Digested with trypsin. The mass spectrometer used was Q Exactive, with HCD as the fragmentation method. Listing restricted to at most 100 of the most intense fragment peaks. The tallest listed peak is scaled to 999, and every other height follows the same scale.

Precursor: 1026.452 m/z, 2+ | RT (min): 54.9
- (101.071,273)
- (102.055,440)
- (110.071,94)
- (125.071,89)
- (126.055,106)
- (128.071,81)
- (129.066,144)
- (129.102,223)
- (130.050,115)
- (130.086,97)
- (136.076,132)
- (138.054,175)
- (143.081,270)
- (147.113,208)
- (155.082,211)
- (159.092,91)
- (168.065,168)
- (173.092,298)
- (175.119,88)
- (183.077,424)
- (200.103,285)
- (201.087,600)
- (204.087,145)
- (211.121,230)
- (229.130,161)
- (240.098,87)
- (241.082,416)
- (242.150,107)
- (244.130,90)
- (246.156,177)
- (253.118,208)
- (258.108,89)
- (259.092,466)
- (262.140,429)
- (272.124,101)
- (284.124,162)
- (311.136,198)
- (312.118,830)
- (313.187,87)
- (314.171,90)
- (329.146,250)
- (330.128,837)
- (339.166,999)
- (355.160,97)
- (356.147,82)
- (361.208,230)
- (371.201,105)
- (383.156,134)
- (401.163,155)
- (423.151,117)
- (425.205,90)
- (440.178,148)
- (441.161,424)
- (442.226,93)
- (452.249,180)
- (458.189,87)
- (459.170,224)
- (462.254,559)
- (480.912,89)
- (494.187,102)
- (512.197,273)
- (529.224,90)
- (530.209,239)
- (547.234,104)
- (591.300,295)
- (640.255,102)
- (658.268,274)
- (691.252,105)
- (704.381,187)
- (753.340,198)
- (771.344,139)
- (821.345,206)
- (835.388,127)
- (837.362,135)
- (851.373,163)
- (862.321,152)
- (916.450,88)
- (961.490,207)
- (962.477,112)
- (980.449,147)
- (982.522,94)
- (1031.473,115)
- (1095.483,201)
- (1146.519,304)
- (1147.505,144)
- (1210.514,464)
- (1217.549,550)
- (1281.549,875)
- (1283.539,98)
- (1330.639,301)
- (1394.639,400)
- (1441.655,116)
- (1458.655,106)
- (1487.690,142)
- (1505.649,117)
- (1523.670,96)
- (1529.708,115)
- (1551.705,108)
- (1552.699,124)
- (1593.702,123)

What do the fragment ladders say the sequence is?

The precursor ion at m/z 1026.452 carries charge 2+, so its neutral mass is 2050.889 Da.

y series, C-terminal residue first, counted from water plus a proton (19.018):
y1 147.113: +128.095 = K
y2 262.140: +115.027 = D
y3 361.208: +99.068 = V
y4 462.254: +101.046 = T
y5 591.300: +129.046 = E
y6 704.381: +113.081 = L/I
y8 980.449: +276.068 = a mass that would fit E + M(+15.99)
y9 1095.483: +115.034 = D
y10 1210.514: +115.031 = D
y11 1281.549: +71.035 = A
y12 1394.639: +113.090 = L/I
Subtracting the last y ion from MH+: 657.26 = a gap (residues unknown)

Starting from a proton (1.007), the b series reads from the N-terminus:
b2 201.087: +200.080 = a mass that would fit A + E, or C + P
b3 330.128: +129.041 = E
b4 459.170: +129.042 = E
b5 530.209: +71.039 = A
b6 658.268: +128.059 = Q
b7 771.344: +113.076 = L/I

Putting the steps together: (200.080 Da)EEAQLADD(276.068 Da)LETVDK. This is not a full sequence. L is written for L/I.

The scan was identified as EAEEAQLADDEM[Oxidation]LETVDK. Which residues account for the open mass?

EA accounts for the 200.080 gap (calc. 200.080).
EM[Oxidation] accounts for the 276.068 gap (calc. 276.078).
The whole peptide comes to 2050.889 Da, against 2050.889 measured.

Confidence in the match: 99%
Peak assignments: 147.11: y1 | 262.14: y2 | 361.21: y3 | 462.25: y4 | 591.30: y5 | 704.38: y6 | 980.45: y8 | 1095.48: y9 | 1210.51: y10 | 1281.55: y11 | 1394.64: y12 | 201.09: b2 | 330.13: b3 | 459.17: b4 | 530.21: b5 | 658.27: b6 | 771.34: b7 | 129.10: y1-H2O | 130.09: y1-NH3 | 244.13: y2-H2O | 1146.52: y10-CH4SO | 1217.55: y11-CH4SO | 1330.64: y12-CH4SO | 1505.65: y13-NH3 | 183.08: b2-H2O | 312.12: b3-H2O | 441.16: b4-H2O | 512.20: b5-H2O | 640.26: b6-H2O | 753.34: b7-H2O | 102.06: a1 | 173.09: a2 | 200.10: AQ internal | 241.08: EE-H2O internal | 242.15: QL internal | 259.09: EE internal | 311.14: EAQ-H2O internal | 313.19: AQL internal | 329.15: EAQ internal | 401.16: AEEA internal | 442.23: EAQL internal | 458.19: EEAQ internal | 101.07: immonium Q